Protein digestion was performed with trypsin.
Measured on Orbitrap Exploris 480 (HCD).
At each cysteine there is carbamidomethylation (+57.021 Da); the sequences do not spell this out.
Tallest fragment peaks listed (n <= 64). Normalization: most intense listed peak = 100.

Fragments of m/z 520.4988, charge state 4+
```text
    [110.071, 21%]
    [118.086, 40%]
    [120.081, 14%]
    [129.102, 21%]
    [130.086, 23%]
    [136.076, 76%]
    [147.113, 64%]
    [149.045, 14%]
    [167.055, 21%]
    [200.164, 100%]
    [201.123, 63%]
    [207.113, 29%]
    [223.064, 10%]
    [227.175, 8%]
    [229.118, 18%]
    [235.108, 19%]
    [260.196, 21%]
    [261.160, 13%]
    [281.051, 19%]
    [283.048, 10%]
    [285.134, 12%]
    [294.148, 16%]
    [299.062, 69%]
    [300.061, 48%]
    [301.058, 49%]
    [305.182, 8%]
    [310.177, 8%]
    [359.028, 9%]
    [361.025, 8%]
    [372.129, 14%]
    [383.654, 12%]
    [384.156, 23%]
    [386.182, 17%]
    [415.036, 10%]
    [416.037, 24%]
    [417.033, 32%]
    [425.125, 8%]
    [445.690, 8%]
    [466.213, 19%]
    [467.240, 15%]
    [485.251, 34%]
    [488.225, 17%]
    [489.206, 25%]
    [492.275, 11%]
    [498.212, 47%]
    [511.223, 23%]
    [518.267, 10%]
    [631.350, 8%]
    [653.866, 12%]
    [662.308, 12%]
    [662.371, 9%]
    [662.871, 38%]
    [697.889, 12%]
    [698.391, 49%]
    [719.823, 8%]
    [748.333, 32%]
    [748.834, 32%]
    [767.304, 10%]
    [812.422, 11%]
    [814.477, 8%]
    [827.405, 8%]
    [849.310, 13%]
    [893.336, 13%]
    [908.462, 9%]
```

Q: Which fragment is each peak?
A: 147.113 [y1], 310.177 [y2], 908.462 [y7], 662.308 [y10^2], 719.823 [y11^2], 748.333 [y12^2], 285.134 [b2], 386.182 [b3], 485.251 [b4], 129.102 [y1-18], 130.086 [y1-17], 467.240 [b4-18], 110.071 [H immonium], 120.081 [F immonium], 136.076 [Y immonium], 748.834 [y12^2 isotope]

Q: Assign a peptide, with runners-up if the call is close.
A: HFTVVGDDYHAWNINYK
Reliability: 99%

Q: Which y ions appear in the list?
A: y1, y2, y7, y10, y11 and y12.

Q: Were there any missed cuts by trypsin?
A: Zero missed sites.

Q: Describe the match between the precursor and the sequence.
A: Theoretical m/z 520.4984; mass error +0.7 ppm.

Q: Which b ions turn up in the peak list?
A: b2, b3 and b4.